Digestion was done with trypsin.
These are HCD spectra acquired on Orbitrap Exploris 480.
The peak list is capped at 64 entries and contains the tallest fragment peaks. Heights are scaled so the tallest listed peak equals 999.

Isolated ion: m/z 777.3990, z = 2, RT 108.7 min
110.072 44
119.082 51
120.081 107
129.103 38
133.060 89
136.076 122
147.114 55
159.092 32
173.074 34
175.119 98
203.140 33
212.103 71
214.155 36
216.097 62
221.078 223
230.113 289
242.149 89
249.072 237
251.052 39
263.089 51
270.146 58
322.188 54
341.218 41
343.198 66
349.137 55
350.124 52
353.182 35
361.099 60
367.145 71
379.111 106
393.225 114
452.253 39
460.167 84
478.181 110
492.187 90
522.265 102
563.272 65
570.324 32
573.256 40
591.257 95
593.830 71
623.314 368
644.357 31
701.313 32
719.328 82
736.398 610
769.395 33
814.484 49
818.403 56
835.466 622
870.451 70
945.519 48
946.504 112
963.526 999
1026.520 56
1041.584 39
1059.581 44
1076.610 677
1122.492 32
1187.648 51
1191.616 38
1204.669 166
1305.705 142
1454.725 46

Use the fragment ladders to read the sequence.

The neutral mass is 1552.783 Da for the 2+ precursor at m/z 777.3990.

Series: y; read from: C-terminus; start: water plus a proton (19.018):
y1 175.119: +156.101 = R
y2 322.188: +147.069 = F
y3 393.225: +71.037 = A
y4 522.265: +129.040 = E
y5 623.314: +101.049 = T
y6 736.398: +113.084 = L/I
y7 835.466: +99.068 = V
y8 963.526: +128.060 = Q
y9 1076.610: +113.084 = L/I
y10 1204.669: +128.059 = Q
y11 1305.705: +101.036 = T
From the end of the y ladder to the whole peptide (MH+): 248.09 = a gap that may be M(+15.99) + T (this step gives no order)

The b series is read from the N-terminus and starts from a proton (1.007):
b2 249.072: +248.065 = a gap that may be C(+45.99) + V, or M(+15.99) + T (this step gives no order)
b3 350.124: +101.052 = T
b4 478.181: +128.057 = Q
b5 591.257: +113.076 = L/I
b6 719.328: +128.071 = Q

What the steps support is [248.065 Da]TQLQVLTEAFR; they leave the rest open. Each L may be isoleucine.

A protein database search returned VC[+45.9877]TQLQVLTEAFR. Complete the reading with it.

248.065 Da is VC[+45.9877], whose residues add up to 248.065.
Calculated mass 1552.774 Da; observed 1552.783 Da.

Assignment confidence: high, 99%
Ions assigned:
120.081 → immonium F
175.119 → y1
212.103 → internal-TQ-H2O
214.155 → internal-QL-CO
221.078 → a2
230.113 → internal-TQ
242.149 → internal-QL
249.072 → b2
251.052 → internal-C[+45.9877]T
322.188 → y2
341.218 → internal-LQV
343.198 → internal-TQL
350.124 → b3
361.099 → internal-C[+45.9877]TQ-H2O
379.111 → internal-C[+45.9877]TQ
393.225 → y3
460.167 → b4-H2O
478.181 → b4
522.265 → y4
563.272 → a5
573.256 → b5-H2O
591.257 → b5
593.830 → y10-H2O++
623.314 → y5
644.357 → y11-H2O++
701.313 → b6-H2O
719.328 → b6
736.398 → y6
835.466 → y7
945.519 → y8-H2O
946.504 → y8-NH3
963.526 → y8
1059.581 → y9-NH3
1076.610 → y9
1187.648 → y10-NH3
1204.669 → y10
1305.705 → y11
1454.725 → y12